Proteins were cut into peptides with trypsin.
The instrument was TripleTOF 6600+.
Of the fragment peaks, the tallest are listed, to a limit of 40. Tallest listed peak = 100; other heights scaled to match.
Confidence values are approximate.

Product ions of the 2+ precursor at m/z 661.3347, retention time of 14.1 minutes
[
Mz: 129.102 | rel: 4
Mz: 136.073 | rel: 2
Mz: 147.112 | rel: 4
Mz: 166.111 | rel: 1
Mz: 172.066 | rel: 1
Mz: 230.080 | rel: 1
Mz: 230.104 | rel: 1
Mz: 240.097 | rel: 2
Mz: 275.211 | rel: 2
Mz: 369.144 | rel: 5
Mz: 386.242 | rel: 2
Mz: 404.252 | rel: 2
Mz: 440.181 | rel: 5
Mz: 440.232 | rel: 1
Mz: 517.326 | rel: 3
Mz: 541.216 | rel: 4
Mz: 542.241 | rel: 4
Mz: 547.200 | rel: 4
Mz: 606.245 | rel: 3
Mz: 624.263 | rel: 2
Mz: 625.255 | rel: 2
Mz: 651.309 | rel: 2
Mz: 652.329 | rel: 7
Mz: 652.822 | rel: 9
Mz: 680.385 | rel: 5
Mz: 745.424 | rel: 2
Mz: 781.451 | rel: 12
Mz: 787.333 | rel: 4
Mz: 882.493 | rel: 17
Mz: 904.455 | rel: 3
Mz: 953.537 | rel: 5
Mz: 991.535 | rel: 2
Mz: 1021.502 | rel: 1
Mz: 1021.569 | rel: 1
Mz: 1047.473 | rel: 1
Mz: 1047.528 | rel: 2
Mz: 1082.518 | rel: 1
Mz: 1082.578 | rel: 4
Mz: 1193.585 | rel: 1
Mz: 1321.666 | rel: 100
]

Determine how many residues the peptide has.
11 residues long.

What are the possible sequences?
(pyro)-QQEATTYLEKK, high, 99%

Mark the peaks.
129.102 (y1-H2O); 136.073 (imm Y); 147.112 (y1); 240.097 (b2); 275.211 (y2); 369.144 (b3); 386.242 (y3-H2O); 404.252 (y3); 440.181 (b4); 517.326 (y4); 541.216 (b5); 624.263 (b6-H2O); 625.255 (b6-NH3); 652.329 (p-H2O++); 652.822 (p-NH3++); 680.385 (y5); 781.451 (y6); 787.333 (b7-H2O); 882.493 (y7); 953.537 (y8); 1047.473 (b9); 1082.578 (y9); 1193.585 (y10-NH3); 1321.666 (p)